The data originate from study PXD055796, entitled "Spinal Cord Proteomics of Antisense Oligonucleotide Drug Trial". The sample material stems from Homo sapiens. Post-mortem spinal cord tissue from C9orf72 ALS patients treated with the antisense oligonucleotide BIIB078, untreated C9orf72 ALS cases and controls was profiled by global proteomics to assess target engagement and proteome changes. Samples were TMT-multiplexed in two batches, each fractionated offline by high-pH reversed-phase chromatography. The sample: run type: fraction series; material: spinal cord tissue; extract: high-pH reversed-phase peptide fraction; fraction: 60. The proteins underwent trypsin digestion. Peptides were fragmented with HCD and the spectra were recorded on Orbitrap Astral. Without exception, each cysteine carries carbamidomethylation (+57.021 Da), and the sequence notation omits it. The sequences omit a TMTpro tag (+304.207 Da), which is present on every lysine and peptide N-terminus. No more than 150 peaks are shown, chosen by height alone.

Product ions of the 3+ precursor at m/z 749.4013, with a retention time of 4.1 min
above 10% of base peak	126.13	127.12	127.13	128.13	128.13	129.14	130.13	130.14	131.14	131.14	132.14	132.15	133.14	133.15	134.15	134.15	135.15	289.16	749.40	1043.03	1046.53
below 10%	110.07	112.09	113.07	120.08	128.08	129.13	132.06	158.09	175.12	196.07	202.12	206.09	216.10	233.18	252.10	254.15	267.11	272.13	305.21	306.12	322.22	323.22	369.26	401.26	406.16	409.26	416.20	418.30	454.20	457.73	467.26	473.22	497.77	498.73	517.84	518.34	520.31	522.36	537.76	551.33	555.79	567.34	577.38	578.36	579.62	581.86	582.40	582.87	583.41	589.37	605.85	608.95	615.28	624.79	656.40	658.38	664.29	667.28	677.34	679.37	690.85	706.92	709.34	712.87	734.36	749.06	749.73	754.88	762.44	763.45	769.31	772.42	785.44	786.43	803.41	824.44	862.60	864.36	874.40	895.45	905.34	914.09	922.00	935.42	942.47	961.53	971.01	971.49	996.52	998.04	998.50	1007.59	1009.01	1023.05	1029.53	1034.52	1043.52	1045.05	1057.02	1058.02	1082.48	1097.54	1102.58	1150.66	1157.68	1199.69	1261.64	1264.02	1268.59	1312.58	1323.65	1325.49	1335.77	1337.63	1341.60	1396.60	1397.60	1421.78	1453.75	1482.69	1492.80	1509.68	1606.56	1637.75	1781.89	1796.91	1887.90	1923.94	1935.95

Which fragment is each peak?
y1 175.12; y2 289.16; y8 935.42; y9 1082.48; y12 1396.60; y13 1509.68; b1^2+ 369.26; b5^2+ 582.87; b6^2+ 656.40; b8^2+ 785.44; b11^2+ 922.00; y1-17 158.09; y2-17 272.13; b12-17^2+ 971.01; parent^3+ 749.40; int EFE 406.16; imm. R-17 112.09; imm. F 120.08; cleaved tag 305.21; tag reporter 126.13; tag reporter 127.12; tag reporter 127.13; tag reporter 128.13; tag reporter 128.13; tag reporter 129.13; tag reporter 129.14; tag reporter 130.13; tag reporter 130.14; tag reporter 131.14; tag reporter 131.14; tag reporter 132.14; tag reporter 132.15; tag reporter 133.14; tag reporter 133.15; tag reporter 134.15; tag reporter 134.15; tag reporter 135.15; parent^3+ M+1 749.73; y12 M+1 1397.60

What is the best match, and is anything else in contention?
KLGQEFEETTADNR, probability 99%

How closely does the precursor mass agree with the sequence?
Theoretical m/z 749.4018; mass error -0.7 ppm.

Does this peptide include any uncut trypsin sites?
Missed after K1; count 1.

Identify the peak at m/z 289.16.
The ion at m/z 289.16 is y2, corresponding to the last 2 residues (NR), charge 1+.